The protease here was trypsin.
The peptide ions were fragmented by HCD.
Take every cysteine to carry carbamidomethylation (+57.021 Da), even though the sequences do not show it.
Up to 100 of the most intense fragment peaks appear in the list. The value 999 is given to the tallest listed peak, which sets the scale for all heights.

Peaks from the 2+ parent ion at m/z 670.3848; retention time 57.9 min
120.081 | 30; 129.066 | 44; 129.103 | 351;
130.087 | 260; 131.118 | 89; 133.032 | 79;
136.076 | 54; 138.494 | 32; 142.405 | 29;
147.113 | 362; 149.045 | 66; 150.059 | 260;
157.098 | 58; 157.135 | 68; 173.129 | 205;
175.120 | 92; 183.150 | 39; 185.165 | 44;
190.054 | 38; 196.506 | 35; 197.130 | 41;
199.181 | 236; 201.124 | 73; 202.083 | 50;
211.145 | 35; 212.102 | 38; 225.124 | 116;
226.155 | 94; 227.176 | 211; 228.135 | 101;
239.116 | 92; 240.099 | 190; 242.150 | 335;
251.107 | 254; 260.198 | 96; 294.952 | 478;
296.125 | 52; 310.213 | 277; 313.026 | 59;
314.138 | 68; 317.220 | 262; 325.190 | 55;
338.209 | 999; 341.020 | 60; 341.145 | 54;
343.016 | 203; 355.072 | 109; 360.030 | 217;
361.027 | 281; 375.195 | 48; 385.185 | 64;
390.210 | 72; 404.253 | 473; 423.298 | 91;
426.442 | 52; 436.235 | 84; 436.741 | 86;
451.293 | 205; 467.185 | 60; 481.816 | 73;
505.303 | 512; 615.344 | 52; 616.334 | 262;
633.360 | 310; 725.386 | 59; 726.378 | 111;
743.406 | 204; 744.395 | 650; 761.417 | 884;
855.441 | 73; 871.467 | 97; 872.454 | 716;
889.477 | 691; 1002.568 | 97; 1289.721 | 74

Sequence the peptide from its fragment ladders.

Precursor (2+) at m/z 670.3848: neutral mass 1338.755 Da.

From a start of water plus a proton (19.018), the y ions read from the C-terminal end:
y1 147.113: +128.095 = K
y2 260.198: +113.085 = L/I
y3 317.220: +57.022 = G
y4 404.253: +87.033 = S
y5 505.303: +101.050 = T
y6 633.360: +128.057 = Q
y7 761.417: +128.057 = Q
y8 889.477: +128.060 = Q
y9 1002.568: +113.091 = L/I
Between the last y ion and the whole peptide (MH+): 337.19 = residues not identified by this step

b ladder from the N-terminus, baseline proton = 1.007:
b? 225.124: +224.117 = residues not identified by this step
b? 338.209: +113.085 = L/I
b? 451.293: +113.084 = L/I

That gives (224.117 Da)LLQQQTSGLK; these steps do not settle the rest. L is written for L/I.

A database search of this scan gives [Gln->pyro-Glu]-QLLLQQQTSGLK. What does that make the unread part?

The gap of 224.117 is [Gln->pyro-Glu]-QL, calculated 224.116.
Its calculated mass is 1338.751 Da, and the precursor gives 1338.755.

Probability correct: 0.99
Labelled peaks: 129.103 (y1-H2O) | 130.087 (y1-NH3) | 147.113 (y1) | 197.130 (a2) | 199.181 (internal LL-CO) | 225.124 (b2) | 227.176 (internal LL) | 242.150 (internal LQ) | 260.198 (y2) | 310.213 (a3) | 317.220 (y3) | 338.209 (b3) | 385.185 (internal QQQ) | 404.253 (y4) | 423.298 (a4) | 436.235 (y8-H2O^2) | 436.741 (y8-H2O^2+i) | 451.293 (b4) | 505.303 (y5) | 615.344 (y6-H2O) | 616.334 (y6-NH3) | 633.360 (y6) | 743.406 (y7-H2O) | 744.395 (y7-NH3) | 761.417 (y7) | 871.467 (y8-H2O) | 872.454 (y8-NH3) | 889.477 (y8) | 1002.568 (y9)